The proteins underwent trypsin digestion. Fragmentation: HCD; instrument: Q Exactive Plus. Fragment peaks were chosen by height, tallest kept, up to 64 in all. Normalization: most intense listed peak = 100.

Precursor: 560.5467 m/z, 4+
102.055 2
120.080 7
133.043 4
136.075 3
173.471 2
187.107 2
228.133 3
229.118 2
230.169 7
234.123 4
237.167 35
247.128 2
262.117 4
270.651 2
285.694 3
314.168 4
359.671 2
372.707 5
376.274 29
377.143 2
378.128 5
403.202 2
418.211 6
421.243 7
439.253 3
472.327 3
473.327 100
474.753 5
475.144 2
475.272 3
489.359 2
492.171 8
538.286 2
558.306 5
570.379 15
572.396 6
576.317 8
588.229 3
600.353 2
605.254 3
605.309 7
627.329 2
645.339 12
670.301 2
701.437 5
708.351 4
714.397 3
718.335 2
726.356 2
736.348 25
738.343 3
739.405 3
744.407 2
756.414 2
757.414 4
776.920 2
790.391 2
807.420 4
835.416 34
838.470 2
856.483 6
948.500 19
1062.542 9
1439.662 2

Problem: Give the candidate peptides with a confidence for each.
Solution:
1. (+229.16)-ASSTC(+57.02)VLNFDDVEVPK(+229.16) 0.99

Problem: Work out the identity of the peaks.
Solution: imm E (102.055) | imm F (120.080) | imm C(cam) (133.043) | internal LN (228.133) | internal VE (229.118) | intact tag (230.169) | internal NF-CO (234.123) | y2^2 (237.167) | internal NF (262.117) | y1 (376.274) | internal NFD (377.143) | internal FDD (378.128) | y2 (473.327) | b3 (475.272) | internal NFDD (492.171) | b4-H2O (558.306) | y3 (572.396) | b4 (576.317) | y4 (701.437) | a5 (708.351) | b5-H2O (718.335) | b5 (736.348) | a6 (807.420) | b6 (835.416) | b7 (948.500) | b8 (1062.542) | b11 (1439.662)

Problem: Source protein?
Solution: Short/branched chain specific acyl-CoA dehydrogenase, mitochondrial (CTHT_0037110, G0S7P9, Chaetomium thermophilum), residues 258 to 273.